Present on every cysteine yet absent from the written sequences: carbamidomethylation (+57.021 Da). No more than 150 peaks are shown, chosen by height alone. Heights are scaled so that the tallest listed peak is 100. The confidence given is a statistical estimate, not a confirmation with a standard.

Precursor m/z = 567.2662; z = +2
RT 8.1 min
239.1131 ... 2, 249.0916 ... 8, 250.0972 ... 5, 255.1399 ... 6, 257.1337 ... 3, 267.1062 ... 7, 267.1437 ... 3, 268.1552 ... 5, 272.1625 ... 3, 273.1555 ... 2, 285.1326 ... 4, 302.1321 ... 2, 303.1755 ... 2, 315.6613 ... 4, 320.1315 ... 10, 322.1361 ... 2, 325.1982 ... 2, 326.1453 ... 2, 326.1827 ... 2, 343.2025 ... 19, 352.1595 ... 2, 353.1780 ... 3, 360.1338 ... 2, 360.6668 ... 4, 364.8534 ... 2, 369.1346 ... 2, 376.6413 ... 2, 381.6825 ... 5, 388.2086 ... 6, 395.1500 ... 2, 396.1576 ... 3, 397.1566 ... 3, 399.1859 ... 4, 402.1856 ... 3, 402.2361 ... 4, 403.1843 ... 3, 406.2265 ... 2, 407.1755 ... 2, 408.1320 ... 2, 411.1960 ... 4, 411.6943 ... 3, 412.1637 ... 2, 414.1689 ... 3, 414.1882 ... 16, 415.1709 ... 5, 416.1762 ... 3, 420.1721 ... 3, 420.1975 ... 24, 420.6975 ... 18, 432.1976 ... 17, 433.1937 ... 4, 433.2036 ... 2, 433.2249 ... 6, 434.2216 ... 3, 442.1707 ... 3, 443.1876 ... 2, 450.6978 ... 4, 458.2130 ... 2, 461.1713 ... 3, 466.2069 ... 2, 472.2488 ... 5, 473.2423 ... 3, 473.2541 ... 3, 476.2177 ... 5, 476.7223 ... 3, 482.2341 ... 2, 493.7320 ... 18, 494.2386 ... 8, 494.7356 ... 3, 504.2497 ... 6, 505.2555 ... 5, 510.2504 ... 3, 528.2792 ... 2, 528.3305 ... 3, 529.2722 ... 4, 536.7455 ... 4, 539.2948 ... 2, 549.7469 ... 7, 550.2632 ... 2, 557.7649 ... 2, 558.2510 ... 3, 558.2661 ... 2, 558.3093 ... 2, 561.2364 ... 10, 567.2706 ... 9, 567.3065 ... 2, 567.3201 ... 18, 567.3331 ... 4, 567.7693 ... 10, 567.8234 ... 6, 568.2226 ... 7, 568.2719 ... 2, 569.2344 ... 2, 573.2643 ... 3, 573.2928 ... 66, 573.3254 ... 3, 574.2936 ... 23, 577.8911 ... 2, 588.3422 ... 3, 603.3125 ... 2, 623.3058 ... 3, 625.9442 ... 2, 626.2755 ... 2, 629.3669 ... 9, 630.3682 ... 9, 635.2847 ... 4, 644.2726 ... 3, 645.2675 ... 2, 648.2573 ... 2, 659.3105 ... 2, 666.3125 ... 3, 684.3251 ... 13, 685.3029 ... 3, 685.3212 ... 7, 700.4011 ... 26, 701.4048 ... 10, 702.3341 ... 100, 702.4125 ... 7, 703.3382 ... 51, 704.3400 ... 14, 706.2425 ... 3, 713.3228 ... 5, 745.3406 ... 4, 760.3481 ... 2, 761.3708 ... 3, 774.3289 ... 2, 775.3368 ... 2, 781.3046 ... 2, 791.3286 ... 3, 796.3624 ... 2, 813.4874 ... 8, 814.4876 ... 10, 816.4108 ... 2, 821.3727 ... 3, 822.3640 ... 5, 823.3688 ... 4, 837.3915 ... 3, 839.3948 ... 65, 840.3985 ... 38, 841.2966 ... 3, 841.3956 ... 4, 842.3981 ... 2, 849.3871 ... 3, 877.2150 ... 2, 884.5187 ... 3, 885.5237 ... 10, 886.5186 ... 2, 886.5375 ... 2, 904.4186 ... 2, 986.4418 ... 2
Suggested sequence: FFHETEAPR
Confidence in the match: 99%
Formula: C52H72N14O15 | Precursor mass error: -10.9 ppm | Intensity explained: 57% | Bonds covered: 6 of 8 | Order not fixed by the main ion series: A7-R9
Assigned peaks:
702.3341: y6
573.2928: y5
839.3948: y7
703.3382: y6 13C
840.3985: y7 13C
420.1975: y7 2+
574.2936: y5 13C
343.2025: y3
420.6975: y7 2+ 13C
493.7320: y8 2+
432.1976: b3
414.1882: b3-H2O
704.3400: y6 13C2
684.3251: y6-H2O
561.2364: b4
494.2386: y8 2+ 13C
267.1062: internal-HE
255.1399: y2-NH3
472.2488: y4
822.3640: y7-NH3
823.3688: y7-NH3 13C
399.1859: internal-TEAP
285.1326: internal-FH
411.1960: y7-H2O 2+
841.3956: y7 13C2
791.3286: b6
494.7356: y8 2+ 13C2
411.6943: y7-H2O 2+ 13C
473.2541: y4 13C
414.1689: internal-FHE
267.1437: a2
685.3029: y6-NH3
644.2726: b5-H2O
821.3727: y7-H2O
326.1827: y3-NH3
433.2036: b3 13C
986.4418: y8
558.2661: precursor-H2O 2+
302.1321: internal-TEA
360.1338: internal-ETE
842.3981: y7 13C3
239.1131: internal-HE-CO

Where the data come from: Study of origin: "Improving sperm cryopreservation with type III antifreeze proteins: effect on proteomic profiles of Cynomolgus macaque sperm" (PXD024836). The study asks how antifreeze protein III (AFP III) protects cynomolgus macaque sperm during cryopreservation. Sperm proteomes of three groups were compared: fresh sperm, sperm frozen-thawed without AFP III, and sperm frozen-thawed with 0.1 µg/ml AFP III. The protein sample was treated with trypsin for digestion. Instrument | timsTOF Pro.